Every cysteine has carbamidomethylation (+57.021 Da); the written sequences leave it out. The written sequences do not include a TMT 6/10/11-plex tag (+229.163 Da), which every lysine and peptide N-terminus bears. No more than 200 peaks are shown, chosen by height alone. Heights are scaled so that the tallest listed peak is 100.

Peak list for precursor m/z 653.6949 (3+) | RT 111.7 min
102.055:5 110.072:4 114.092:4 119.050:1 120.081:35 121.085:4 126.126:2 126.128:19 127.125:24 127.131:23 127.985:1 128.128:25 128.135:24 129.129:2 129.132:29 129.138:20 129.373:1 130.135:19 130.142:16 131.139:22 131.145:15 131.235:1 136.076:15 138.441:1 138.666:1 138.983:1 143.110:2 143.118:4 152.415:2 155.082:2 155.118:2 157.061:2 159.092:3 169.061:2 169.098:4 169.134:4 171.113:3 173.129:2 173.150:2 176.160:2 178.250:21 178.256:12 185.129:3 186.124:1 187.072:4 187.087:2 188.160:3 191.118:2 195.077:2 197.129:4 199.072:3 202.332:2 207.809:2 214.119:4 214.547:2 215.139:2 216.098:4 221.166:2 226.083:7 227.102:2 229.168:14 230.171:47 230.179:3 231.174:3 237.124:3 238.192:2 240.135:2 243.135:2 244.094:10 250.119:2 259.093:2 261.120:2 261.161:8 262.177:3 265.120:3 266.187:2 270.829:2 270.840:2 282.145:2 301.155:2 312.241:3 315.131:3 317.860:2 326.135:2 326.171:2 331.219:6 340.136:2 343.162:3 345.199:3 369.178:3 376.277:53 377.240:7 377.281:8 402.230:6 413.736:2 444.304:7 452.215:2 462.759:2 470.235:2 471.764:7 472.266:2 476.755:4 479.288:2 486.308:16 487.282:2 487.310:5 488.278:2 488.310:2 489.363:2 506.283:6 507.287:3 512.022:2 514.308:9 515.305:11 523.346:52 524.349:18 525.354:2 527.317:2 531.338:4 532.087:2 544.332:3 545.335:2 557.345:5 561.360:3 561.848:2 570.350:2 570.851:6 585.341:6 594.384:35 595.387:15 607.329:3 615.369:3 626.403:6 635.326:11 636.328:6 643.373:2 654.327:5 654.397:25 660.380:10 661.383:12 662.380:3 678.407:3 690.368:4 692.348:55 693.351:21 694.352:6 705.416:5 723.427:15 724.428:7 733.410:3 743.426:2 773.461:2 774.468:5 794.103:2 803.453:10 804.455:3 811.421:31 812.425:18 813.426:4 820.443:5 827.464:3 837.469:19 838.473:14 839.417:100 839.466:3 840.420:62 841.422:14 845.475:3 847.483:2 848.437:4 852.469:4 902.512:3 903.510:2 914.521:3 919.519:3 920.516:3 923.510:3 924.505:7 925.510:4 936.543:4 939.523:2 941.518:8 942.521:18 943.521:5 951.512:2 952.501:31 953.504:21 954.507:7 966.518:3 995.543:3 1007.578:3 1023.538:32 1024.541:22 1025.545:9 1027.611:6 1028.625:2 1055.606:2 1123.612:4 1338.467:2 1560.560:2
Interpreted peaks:
376.277 → y1
523.346 → y2
262.177 → y2 2+
594.384 → y3
723.427 → y4
837.469 → y5
936.543 → y6
1007.578 → y7
377.240 → b1
506.283 → b2
635.326 → b3
692.348 → b4
839.417 → b5
952.501 → b6
1023.538 → b7
705.416 → y4-H2O
820.443 → y5-NH3
919.519 → y6-NH3
607.329 → a3
811.421 → a5
924.505 → a6
995.543 → a7
143.118 → AV-CO internal
169.061 → EG-H2O internal
171.113 → AV internal
185.129 → IA internal
186.124 → VN-CO internal
187.072 → EG internal
214.119 → VN internal
216.098 → NE-CO internal
226.083 → NE-H2O internal
244.094 → NE internal
259.093 → EE internal
261.161 → FI internal
315.131 → NEA internal
343.162 → VNE internal
102.055 → immonium E
120.081 → immonium F
230.171 → whole tag
126.126 → reporter ion
126.128 → reporter ion
127.125 → reporter ion
127.131 → reporter ion
128.128 → reporter ion
128.135 → reporter ion
129.129 → reporter ion
129.132 → reporter ion
129.138 → reporter ion
130.135 → reporter ion
130.142 → reporter ion
131.139 → reporter ion
131.145 → reporter ion
121.085 → immonium F 13C
231.174 → whole tag 13C
377.281 → y1 13C
507.287 → b2 13C
524.349 → y2 13C
525.354 → y2 13C2
595.387 → y3 13C
636.328 → b3 13C
693.351 → b4 13C
694.352 → b4 13C2
724.428 → y4 13C
812.425 → a5 13C
813.426 → a5 13C2
838.473 → y5 13C
840.420 → b5 13C
841.422 → b5 13C2
920.516 → y6-NH3 13C
925.510 → a6 13C
953.504 → b6 13C
954.507 → b6 13C2
1024.541 → b7 13C
1025.545 → b7 13C2
Match: FEEGFIAVNEAFK (0.99)
Mods: only the fixed ones | Formula: C87[13C]8H141N17[15N]2O25 | Precursor mass error: +3.8 ppm | Bonds covered: 12 of 12 | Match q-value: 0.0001 | Protein's organism: Desulfitobacterium hafniense | Stretches of unproven order: none

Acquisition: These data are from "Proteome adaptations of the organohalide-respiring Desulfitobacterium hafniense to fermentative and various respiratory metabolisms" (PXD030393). The sample material stems from Desulfitobacterium hafniense DCB-2. Conditions of this sample: strain: DCB-2; material: cells; extract: OFF-Gel peptide fraction; fraction: 01. Protease: trypsin. Spectra were recorded on Orbitrap Fusion Lumos using HCD fragmentation.